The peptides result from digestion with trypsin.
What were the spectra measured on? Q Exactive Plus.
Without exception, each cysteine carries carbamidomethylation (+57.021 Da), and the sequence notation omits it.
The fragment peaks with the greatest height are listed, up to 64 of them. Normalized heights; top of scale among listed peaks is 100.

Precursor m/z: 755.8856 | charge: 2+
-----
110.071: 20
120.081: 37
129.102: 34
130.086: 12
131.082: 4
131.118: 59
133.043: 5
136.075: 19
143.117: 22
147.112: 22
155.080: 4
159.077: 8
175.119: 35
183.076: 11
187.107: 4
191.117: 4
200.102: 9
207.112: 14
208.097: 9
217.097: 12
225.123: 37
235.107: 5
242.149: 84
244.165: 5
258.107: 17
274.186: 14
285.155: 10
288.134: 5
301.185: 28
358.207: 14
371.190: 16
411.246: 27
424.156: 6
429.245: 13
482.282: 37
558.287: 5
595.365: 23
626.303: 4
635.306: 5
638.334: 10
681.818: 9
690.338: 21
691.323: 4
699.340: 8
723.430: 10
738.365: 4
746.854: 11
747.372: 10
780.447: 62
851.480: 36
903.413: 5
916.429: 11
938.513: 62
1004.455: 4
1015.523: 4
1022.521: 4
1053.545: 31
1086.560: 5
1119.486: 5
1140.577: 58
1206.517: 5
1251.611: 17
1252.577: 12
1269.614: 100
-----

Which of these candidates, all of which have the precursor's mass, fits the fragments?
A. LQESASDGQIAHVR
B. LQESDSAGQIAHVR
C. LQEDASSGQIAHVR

B

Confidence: 99%
Peaks accounted for: 175.119 y1; 274.186 y2; 411.246 y3; 482.282 y4; 595.365 y5; 723.430 y6; 780.447 y7; 851.480 y8; 938.513 y9; 1053.545 y10; 1140.577 y11; 1269.614 y12; 635.306 y12²⁺; 699.340 y13²⁺; 242.149 b2; 371.190 b3; 1251.611 y12-H2O; 1252.577 y12-NH3; 626.303 y12-H2O²⁺; 690.338 y13-H2O²⁺; 225.123 b2-NH3; 747.372 p-NH3²⁺; 131.082 int. SA-CO; 159.077 int. SA; 258.107 int. QE; 110.071 imm(H)